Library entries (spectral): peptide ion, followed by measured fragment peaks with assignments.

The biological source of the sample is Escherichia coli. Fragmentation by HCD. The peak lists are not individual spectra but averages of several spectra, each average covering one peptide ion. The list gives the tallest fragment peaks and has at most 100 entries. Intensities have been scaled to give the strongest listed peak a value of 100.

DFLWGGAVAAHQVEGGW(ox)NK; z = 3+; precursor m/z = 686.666
<peaks>
147.113	21 (y1)
155.081	8
157.134	15
159.091	38 (imm. W)
173.128	14
175.087	22
175.119	41
183.112	8
183.149	28
185.129	26
185.165	14
186.087	8 (int GGA)
197.128	10
199.180	25
200.103	22
201.123	100
211.144	16
213.159	9
215.138	11
219.150	27
226.118	10
227.176	21
229.118	72
235.107	73 (a2)
247.143	10
256.165	11
261.157	14 (y2)
263.103	61 (b2)
271.140	12
274.118	8
298.211	12
299.171	11 (int GAVA)
303.213	19
331.165	14
356.194	8
358.171	8 (b3-H2O)
360.165	9
376.187	58 (b3)
474.268	9
475.263	11
546.260	9
558.301	10
577.269	8 (y5)
581.813	22
597.288	15
628.381	54
658.370	15
659.349	10
660.336	8
669.340	9
677.358	29
693.883	23
694.372	10
710.365	8
720.351	8 (y14^2)
723.364	9
740.866	11
741.355	8 (b14^2)
745.418	8
748.879	22 (y15^2)
749.384	31 (y15^2 13C)
749.872	11
757.906	11
788.391	10
793.433	46
794.422	9
805.413	15
806.403	8
816.456	8
817.478	13
823.412	17
823.899	10
824.400	12
828.501	23
829.485	9
833.400	10 (y16-NH3^2)
839.418	13
841.908	18 (y16^2)
842.959	16
843.445	11
880.437	9
915.457	12 (y8-H2O)
916.492	19
917.454	9 (b9)
918.473	9 (b9 13C)
922.451	8
957.526	10
986.440	9
994.516	10
1014.562	40
1030.536	8
1034.527	57
1115.609	49
1117.561	8
1137.587	8
1141.531	8 (y10)
1228.698	16
1234.627	8
1315.717	19
1386.771	15
</peaks>
Conf.: almost certain

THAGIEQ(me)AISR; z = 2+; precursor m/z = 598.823
<peaks>
84.044	8 (imm. E-H2O)
84.081	23
86.097	38 (imm. L/I)
87.055	8
101.071	8
102.055	6 (imm. E)
104.053	6
110.071	38 (imm. H)
112.087	5 (imm. R-NH3)
113.071	77
115.087	5
120.081	10
129.102	49
130.086	12
136.076	25
141.066	7
147.113	25
158.092	7 (y1-NH3)
159.077	10
161.074	41
166.061	13
167.093	19
169.134	25
171.149	23
173.128	7
175.119	39 (y1)
184.170	17
185.165	4
186.124	6
187.071	16
189.069	19
191.118	5
195.088	34
197.128	9
199.144	22
201.123	6
202.082	6
204.077	5
204.134	4
209.104	8
211.120	12 (a2)
212.103	4
216.123	8
221.103	5 (b2-H2O)
222.087	19
235.119	5
239.114	100 (b2)
241.130	11
244.093	4
244.166	6
246.090	4
246.181	5
256.092	5
258.155	4
262.151	5 (y2)
274.102	4
292.139	5 (b3-H2O)
294.117	4
298.205	9
299.135	4
310.151	28 (b3)
360.224	8
367.171	7 (b4)
370.136	4
385.264	8
446.272	4 (y4)
475.251	6
480.255	5 (b5)
533.284	8
534.286	39
541.171	5
548.299	23 (y10^2)
558.196	7
559.184	9
559.290	4
569.304	8
572.297	7
574.332	5
576.203	7
576.289	6
589.294	4
589.813	6 (parent-H2O^2)
590.300	6
600.785	5
627.291	9
649.297	9
673.260	4
717.391	14 (y6)
728.395	16
750.344	7
839.372	7
887.496	38 (y8)
900.437	7
921.410	9
938.437	5
958.532	72 (y9)
999.509	9
1004.445	4
1005.429	8
1022.460	20
</peaks>
Conf.: almost certain

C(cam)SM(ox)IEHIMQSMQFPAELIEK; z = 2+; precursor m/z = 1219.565
<peaks>
169.098	15
175.120	8
183.149	10
199.181	6
211.145	10
215.140	7
223.156	8
226.120	6
227.104	7
229.156	20
230.114	10
240.135	10
244.131	21
245.111	7
251.150	13
258.146	22 (y2-H2O)
276.157	14 (y2)
284.125	9
298.141	47 (int PAE)
302.589	10
326.208	8
337.225	8
344.185	10
355.054	9
365.221	7
373.064	12
383.231	9
389.242	21 (y3)
397.210	6
411.226	30 (int PAEL)
445.208	9 (int FPAE)
458.156	7
486.150	23
502.325	25 (y4)
514.228	6
524.312	9 (int PAELI)
527.285	8
534.271	6
537.304	6
583.321	9
606.241	6
615.194	12
631.368	13 (y5)
638.349	7
653.348	9 (int PAELIE)
724.256	15
742.380	12
752.252	100
762.376	7
781.441	5 (y7-H2O)
799.457	75 (y7)
809.323	7
809.824	8
827.432	8
837.339	9
852.476	8
865.333	70
901.450	7 (y15^2)
901.937	7 (y15^2 13C)
918.465	8
918.708	21
918.878	7
926.498	13
946.537	23 (y8)
947.522	13
996.381	33
997.371	8
1003.467	9
1013.390	6
1057.557	11 (y9-NH3)
1074.573	12 (y9)
1124.434	28
1164.532	6
1165.568	6
1191.564	6
1193.458	9
1200.041	11
1205.631	8 (y10)
1208.556	73
1211.470	15
1292.669	25 (y11)
1324.495	15
1342.506	13
1359.544	12
1402.694	6 (y12-H2O)
1405.695	6
1420.712	15 (y12)
1470.568	40
1472.579	7
1475.660	6
1551.760	51 (y13)
1589.626	8
1617.635	57
1664.822	15 (y14)
1665.843	18 (y14 13C)
1801.895	12 (y15)
1898.990	8
1914.782	10
2027.866	7
2028.837	7
</peaks>
Conf.: almost certain

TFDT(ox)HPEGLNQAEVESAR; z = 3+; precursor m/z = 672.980
<peaks>
143.118	18
147.113	29
155.081	27
157.134	24
158.092	19 (y1-NH3)
171.113	18
171.149	29
173.092	19
175.119	100 (y1)
177.102	19
185.128	24
187.145	22
189.088	15
197.129	20
199.109	15
199.145	14
199.181	29
200.105	16
201.124	26
214.157	16
215.141	17
216.098	55
216.138	13
217.081	20
217.815	23
221.129	92 (a2)
226.084	15
226.119	22
227.102	19
228.135	19
235.121	20
243.109	19
244.132	16
249.125	37 (b2)
256.131	23
289.164	15
292.131	18
333.189	35 (y3)
341.220	22
343.159	20
357.253	16
364.151	21 (b3)
369.216	14
374.683	17
414.237	14
418.204	35
462.232	44 (y4)
513.307	13
516.302	26
532.259	36
533.231	52
534.243	14
561.302	73 (y5)
577.274	18
615.845	16
618.260	14 (b5)
637.331	17
656.363	14
661.329	31
663.346	13
663.867	23
664.345	28
690.345	91 (y6)
708.367	17
709.374	17
717.394	21
718.391	21
726.881	24
748.359	97
751.372	18
761.383	82 (y7)
766.375	15
767.407	20
776.406	33
792.874	39
808.411	13
820.412	22
829.428	17
830.480	32
831.481	43
845.431	26
848.427	15
849.431	20
857.948	21
858.451	42
861.446	78
872.421	15 (y8-NH3)
889.445	21 (y8)
901.378	16 (b8)
929.539	14
930.552	23
974.527	26
975.503	18
978.432	18
986.472	15 (y9-NH3)
1003.487	23 (y9)
1031.593	13
1063.513	21
1096.556	13
1137.585	19
</peaks>
Conf.: almost certain